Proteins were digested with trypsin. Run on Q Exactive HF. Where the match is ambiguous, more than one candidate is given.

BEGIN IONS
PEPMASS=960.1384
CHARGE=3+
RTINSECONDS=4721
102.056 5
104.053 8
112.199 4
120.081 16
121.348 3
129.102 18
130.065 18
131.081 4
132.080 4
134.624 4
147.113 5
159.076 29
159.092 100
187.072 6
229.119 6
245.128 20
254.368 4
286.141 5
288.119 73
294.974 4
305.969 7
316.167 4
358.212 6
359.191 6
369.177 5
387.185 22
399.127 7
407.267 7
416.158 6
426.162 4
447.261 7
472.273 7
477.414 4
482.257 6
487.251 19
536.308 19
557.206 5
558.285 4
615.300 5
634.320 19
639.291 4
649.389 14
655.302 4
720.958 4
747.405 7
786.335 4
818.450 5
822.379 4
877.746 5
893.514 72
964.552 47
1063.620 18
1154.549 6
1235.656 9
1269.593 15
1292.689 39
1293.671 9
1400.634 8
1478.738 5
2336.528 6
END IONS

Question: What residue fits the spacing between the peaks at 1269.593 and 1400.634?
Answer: Subtraction gives 131.041, which matches the residue mass of methionine (M) (131.040).

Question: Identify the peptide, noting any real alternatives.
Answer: TGEVLDTKYFDMWGGDVAPFIEFLK
ID confidence: confident

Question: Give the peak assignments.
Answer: imm W 159.092, b3+ 288.119, y7+ 893.514, y8+ 964.552, y12+ 1292.689, b2+ 159.076, b4+ 387.185, int. PF 245.128, int. PFIEF 634.320, y4+ 536.308, y1-H2O+ 129.102, y9+ 1063.620, imm F 120.081, b11+ 1269.593, y5+ 649.389, y11+ 1235.656, imm M 104.053, b12+ 1400.634, int. PFIEFL 747.405, y3+ 407.267, y7++ 447.261, int. GE 187.072, int. WGGD 416.158, int. EV 229.119, b5-H2O+ 482.257, int. PFI 358.212, a4+ 359.191, int. YFDM 557.206, b6+ 615.300, int. GEV 286.141, y1+ 147.113, imm E 102.056, b4-H2O+ 369.177, a2+ 131.081, b14++ 822.379, int. APF 316.167

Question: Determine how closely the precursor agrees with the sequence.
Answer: The theoretical m/z is 960.1384, which gives an error of -0.1 ppm.

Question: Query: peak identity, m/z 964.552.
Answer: The ion y8+ gives the peak at m/z 964.552; it corresponds to the last 8 residues (APFIEFLK), charge 1+.

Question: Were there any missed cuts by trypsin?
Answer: 1, on the C-terminal side of K8.

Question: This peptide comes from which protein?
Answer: Protein FAM3C (FAM3C, Q92520), residues 113 to 137.